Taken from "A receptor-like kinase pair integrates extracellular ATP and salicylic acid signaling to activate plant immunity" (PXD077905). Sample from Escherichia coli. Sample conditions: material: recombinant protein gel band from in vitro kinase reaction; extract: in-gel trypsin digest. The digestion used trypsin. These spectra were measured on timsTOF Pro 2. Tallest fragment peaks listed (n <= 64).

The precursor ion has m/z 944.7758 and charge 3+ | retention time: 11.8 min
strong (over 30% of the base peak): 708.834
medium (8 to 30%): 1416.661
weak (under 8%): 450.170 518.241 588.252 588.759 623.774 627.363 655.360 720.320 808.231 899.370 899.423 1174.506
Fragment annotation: nothing assigned
Top candidate: none found
Measured neutral mass: 2831.306 Da